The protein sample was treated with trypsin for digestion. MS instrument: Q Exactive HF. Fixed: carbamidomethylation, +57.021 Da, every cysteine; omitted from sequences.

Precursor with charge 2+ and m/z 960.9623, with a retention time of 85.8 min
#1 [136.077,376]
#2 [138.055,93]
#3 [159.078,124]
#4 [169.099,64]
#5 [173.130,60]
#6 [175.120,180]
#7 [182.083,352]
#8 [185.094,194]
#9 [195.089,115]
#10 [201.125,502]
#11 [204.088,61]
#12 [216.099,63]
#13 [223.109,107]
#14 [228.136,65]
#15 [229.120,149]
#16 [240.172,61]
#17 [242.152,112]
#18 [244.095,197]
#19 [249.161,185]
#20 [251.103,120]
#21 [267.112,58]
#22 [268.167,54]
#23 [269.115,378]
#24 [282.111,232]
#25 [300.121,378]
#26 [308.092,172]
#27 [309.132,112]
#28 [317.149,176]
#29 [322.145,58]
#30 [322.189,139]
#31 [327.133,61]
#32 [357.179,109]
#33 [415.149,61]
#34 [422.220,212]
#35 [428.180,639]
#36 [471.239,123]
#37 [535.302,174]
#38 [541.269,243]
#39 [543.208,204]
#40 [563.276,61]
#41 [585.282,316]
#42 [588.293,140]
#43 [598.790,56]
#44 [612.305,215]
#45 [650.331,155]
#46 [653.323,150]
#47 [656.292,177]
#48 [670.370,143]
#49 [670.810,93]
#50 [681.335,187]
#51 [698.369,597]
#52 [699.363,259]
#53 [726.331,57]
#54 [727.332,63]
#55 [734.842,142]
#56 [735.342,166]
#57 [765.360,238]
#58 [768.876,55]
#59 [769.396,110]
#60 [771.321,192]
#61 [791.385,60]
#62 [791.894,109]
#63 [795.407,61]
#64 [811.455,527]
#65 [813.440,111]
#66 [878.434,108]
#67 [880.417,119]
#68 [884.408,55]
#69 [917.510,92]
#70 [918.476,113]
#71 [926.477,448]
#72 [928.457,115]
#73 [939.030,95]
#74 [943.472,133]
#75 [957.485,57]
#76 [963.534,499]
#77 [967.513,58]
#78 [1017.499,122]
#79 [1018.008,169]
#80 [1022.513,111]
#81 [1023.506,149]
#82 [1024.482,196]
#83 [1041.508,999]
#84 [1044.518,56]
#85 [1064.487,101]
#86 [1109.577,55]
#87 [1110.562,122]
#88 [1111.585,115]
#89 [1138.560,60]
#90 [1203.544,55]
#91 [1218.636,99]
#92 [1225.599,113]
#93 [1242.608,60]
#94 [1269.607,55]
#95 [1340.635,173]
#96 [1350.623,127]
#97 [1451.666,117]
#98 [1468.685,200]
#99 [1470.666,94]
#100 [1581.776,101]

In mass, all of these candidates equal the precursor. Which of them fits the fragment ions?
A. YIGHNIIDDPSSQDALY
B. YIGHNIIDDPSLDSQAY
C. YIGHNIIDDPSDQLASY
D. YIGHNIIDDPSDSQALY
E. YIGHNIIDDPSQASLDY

YIGHNIIDDPSDQLASY, candidate C. Number of matched b and y ions: 10 for A, 10 for B, 17 for C, 12 for D and 10 for E.

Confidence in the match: confident
Marked peaks:
1041.51  b9
428.18  internal PSDQ
698.37  b6
811.46  b7
926.48  b8
269.12  y2
300.12  internal DPS
136.08  imm(Y)
182.08  y1
585.28  b5
541.27  internal PSDQL
282.11  internal DPS-H2O
612.31  internal PSDQLA
422.22  internal IGHN
1468.69  b13
1024.48  b9-NH3
681.34  b6-NH3
249.16  a2
1340.64  b12
735.34  b13++ isotope
1023.51  b9-H2O
670.37  a6
734.84  b13++
471.24  b4
1110.56  a10
251.10  y2-H2O
880.42  y8
1451.67  b13-NH3
1225.60  b11
309.13  internal GHN
791.89  b14++ isotope
357.18  internal DQL
1581.78  b14
670.81  b12++
415.15  internal DDPS
791.39  b14++
1138.56  b10
322.15  y3-H2O
726.33  b13-NH3++